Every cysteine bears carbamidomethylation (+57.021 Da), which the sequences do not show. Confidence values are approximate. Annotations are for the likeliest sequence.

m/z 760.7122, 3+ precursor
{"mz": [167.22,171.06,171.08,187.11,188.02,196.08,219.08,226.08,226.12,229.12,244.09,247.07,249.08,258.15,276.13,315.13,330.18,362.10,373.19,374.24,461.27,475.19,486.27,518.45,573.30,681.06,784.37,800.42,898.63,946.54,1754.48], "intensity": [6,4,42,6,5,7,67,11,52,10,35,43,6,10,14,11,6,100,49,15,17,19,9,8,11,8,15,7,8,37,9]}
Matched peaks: 374.24 y(3)+, 461.27 y(4)+, 946.54 y(8)+, 247.07 b(2)+, 362.10 b(3)+, 475.19 b(4)+, 258.15 y(2)-NH3+, 784.37 b(7)-H2O+, 219.08 a(2)+, 187.11 int. SV, 226.08 int. NE-H2O, 226.12 int. PQ, 229.12 int. DL, 244.09 int. NE, 276.13 int. QF, 315.13 int. NEA, 373.19 int. PQF, 486.27 int. PQFL, 573.30 int. PQFLS
Suggested sequence: DMDLIDVNEAFAPQFLSVQK (prob. 90%)
Formula: C102H158N24O33S
Calculated monoisotopic mass: 2279.1144 Da
Explained intensity: 82%

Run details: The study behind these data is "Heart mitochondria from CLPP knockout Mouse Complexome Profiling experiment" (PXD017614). Species: Mus musculus. Sample conditions: material: heart mitochondria; extract: digitonin, BN-PAGE gel slices. Protease for the digest: trypsin. The instrument in this experiment was Q Exactive. Multiply charged fragments may be listed at their singly charged m/z, since the data were charge-deconvoluted.